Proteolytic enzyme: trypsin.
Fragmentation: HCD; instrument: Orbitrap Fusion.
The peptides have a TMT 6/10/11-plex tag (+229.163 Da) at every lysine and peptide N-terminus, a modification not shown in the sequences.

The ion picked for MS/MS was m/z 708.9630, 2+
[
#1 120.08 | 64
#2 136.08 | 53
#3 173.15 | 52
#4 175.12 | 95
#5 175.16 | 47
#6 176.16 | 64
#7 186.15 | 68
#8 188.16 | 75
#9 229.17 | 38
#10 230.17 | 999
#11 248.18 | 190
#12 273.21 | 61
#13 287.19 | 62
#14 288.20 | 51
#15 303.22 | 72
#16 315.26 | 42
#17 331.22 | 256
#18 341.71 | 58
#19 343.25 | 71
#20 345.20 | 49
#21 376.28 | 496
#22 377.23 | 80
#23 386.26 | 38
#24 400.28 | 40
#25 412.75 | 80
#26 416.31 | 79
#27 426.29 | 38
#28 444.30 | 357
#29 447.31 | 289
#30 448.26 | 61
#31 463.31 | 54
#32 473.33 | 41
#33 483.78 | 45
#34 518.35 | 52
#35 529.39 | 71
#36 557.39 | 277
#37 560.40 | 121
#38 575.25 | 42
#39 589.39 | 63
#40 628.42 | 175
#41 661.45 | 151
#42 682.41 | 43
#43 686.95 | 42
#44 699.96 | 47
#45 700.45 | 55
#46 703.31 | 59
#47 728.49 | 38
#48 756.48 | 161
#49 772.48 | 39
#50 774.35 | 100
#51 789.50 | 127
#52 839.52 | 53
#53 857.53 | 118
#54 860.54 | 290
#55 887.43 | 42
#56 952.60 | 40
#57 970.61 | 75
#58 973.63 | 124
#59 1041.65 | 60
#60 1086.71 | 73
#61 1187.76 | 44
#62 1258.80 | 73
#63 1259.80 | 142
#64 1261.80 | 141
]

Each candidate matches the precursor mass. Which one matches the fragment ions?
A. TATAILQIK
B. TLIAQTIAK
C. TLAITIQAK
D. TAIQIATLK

B - TLIAQTIAK. b and y ions with a match: 4 for A, 16 for B, 10 for C and 6 for D.

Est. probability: 0.99
Assignments: {"cleaved tag": 230.17, "a1": 303.22, "b1": 331.22, "y1": 376.28, "a2": 416.31, "b2-H2O": 426.29, "b2": 444.30, "y2": 447.31, "a3": 529.39, "b3": 557.39, "y3": 560.40, "b4": 628.42, "y4": 661.45, "precursor-H2O 2+": 699.96, "precursor-NH3 2+": 700.45, "a5": 728.49, "b5": 756.48, "y5-NH3": 772.48, "y5": 789.50, "b6-H2O": 839.52, "b6": 857.53, "y6": 860.54, "b7-H2O": 952.60, "b7": 970.61, "y7": 973.63, "b8": 1041.65, "y8": 1086.71}